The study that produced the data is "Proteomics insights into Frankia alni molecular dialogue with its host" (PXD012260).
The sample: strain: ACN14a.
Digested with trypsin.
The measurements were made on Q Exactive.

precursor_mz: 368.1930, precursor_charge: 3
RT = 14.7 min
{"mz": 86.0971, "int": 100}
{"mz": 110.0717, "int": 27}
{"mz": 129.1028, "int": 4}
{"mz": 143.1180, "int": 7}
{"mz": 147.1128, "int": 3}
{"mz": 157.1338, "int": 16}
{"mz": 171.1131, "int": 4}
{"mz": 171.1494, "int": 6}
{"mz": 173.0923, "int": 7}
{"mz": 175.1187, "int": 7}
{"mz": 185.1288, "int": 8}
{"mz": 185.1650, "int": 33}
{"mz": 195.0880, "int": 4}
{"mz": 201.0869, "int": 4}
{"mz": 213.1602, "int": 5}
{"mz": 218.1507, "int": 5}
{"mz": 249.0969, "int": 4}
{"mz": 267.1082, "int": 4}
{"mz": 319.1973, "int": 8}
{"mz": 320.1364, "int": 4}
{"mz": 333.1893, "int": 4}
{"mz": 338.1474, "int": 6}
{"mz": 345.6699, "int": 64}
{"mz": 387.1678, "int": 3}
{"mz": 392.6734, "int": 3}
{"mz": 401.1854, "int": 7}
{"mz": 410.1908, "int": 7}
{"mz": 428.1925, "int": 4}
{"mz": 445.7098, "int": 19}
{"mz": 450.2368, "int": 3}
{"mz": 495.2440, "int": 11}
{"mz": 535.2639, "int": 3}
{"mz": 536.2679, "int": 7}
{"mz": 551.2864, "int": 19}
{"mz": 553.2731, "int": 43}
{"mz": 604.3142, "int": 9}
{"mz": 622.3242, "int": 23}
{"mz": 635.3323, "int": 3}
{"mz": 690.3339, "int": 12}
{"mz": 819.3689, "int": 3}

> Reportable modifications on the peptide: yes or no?
The answer is no.

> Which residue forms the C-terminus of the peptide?
It is arginine (R).

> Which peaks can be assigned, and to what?
y1 +R: 175.12
y3 +TG: 333.19
y5 +GY: 553.27
y6 +H: 690.33
y6++: 345.67
y7 +E: 819.37
y7++: 410.19
y8++ +A: 445.71
y9++ +V: 495.24
b2 +LV: 213.16
y5-H2O: 535.26
y7-H2O++: 401.19
a2: 185.17
int. VA-CO: 143.12
int. VA: 171.11
int. AE-CO: 173.09
int. HG: 195.09
int. AE: 201.09
int. EH-H2O: 249.10
int. EH: 267.11
int. AEH-H2O: 320.14
int. AEH: 338.15
immonium L/I: 86.10
immonium H: 110.07

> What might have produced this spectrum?
1. LVAEHGYTGR (99%)